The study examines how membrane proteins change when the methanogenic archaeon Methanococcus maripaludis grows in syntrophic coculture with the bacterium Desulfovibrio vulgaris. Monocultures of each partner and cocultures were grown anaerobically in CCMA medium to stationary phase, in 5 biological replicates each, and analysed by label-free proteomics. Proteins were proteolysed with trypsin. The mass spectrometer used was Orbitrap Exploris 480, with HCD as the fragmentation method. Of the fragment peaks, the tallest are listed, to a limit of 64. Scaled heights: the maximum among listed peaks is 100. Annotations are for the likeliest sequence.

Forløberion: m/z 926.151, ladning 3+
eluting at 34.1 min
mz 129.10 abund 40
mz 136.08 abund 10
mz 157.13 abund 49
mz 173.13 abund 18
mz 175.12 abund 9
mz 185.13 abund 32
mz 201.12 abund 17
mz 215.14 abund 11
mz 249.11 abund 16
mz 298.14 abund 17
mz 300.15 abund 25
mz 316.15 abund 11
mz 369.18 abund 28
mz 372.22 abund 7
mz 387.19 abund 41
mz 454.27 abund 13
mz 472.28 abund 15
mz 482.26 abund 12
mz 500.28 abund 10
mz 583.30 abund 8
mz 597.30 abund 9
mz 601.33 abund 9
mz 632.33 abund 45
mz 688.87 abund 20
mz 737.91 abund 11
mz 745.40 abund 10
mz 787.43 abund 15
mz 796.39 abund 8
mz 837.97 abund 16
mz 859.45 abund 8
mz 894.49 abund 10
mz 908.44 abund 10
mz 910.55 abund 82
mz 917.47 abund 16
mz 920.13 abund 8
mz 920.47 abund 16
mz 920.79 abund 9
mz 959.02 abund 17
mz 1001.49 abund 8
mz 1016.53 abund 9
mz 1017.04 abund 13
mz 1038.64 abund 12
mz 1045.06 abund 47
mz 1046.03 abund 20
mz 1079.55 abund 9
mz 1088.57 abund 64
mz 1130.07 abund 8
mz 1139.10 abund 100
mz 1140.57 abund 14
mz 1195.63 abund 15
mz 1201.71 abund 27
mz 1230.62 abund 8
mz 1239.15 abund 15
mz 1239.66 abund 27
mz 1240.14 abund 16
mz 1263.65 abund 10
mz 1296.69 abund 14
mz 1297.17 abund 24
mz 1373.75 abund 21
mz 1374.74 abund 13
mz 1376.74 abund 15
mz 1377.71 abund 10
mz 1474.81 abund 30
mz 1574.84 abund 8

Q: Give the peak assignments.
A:
- y_1+, 175.12
- y_8+, 910.55
- y_9+, 1038.64
- y_10+, 1201.71
- y_12+, 1373.75
- y_13+, 1474.81
- y_13++, 737.91
- y_14++, 787.43
- y_15++, 837.97
- y_16++, 894.49
- y_17++, 959.02
- y_18++, 1016.53
- y_19++, 1045.06
- y_20++, 1088.57
- y_21++, 1139.10
- y_22++, 1195.63
- y_23++, 1239.15
- b_2+, 185.13
- b_3+, 300.15
- b_4+, 387.19
- b_5+, 500.28
- b_6+, 601.33
- y_20-H2O++, 1079.55
- y_23-NH3++, 1230.62
- b_4-H2O+, 369.18
- b_5-H2O+, 482.26
- b_6-H2O+, 583.30
- b_22-NH3++, 1130.07
- a_2+, 157.13
- a_5+, 472.28
- p-NH3+++, 920.47
- int SL-CO, 173.13
- int SL, 201.12
- int LT, 215.14
- int LDS-H2O, 298.14
- int LDS, 316.15
- imm. Y, 136.08
- y_18++ 13C, 1017.04
- y_23++ 13C, 1239.66

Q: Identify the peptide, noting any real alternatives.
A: ALDSLTSGDELTVTGDYKPALQNIVR [firm]

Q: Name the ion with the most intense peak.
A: m/z 1139.10, ion y_21++, the last 21 residues (TSGDELTVTGDYKPALQNIVR), charge 2+.